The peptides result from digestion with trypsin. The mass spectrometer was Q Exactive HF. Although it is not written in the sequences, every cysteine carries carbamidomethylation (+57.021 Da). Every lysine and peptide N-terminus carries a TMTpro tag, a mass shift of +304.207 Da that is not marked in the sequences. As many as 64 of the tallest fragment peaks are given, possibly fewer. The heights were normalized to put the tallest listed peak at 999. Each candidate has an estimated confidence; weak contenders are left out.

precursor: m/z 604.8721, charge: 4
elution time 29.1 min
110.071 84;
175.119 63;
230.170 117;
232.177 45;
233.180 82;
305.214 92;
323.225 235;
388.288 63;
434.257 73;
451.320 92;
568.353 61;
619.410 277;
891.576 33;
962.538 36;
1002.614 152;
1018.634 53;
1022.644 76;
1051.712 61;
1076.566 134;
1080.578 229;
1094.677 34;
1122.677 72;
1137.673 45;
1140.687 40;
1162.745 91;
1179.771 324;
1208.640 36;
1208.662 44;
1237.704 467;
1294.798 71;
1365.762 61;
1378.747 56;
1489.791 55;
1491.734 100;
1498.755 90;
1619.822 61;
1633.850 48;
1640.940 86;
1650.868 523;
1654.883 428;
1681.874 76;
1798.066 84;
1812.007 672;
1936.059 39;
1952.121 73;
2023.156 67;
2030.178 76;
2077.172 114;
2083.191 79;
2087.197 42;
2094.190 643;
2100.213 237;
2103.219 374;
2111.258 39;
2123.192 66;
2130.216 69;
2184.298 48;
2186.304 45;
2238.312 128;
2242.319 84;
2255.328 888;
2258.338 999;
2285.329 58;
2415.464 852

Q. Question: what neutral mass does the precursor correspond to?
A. In daltons, 2415.459, from (m/z − 1.00728) × 4.

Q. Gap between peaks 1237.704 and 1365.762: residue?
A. Gap: 128.058 | Match: glutamine (Q) | Residue mass: 128.059

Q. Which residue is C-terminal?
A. Residue: lysine (K).

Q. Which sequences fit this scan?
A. EQQKN(+0.98)QKPAK
Conf.: very high
Other candidates: none

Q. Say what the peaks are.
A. 451.320 -> y1, 619.410 -> y3, 1051.712 -> y4, 1179.771 -> y5, 1294.798 -> y6, 434.257 -> b1, 1122.677 -> b4, 1237.704 -> b5, 1365.762 -> b6, 1798.066 -> b7, 1162.745 -> y5-NH3, 1094.677 -> a4, 305.214 -> whole tag

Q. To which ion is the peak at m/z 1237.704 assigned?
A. Assignment for m/z 1237.704: b5, i.e. the first 5 residues (EQQKN), charge 1+.

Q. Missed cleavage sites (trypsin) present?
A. 1 missed: after K4.

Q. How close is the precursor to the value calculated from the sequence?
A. theoretical_mz=604.8721; error=0.0 ppm.

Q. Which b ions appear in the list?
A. b1, b4, b5, b6 and b7.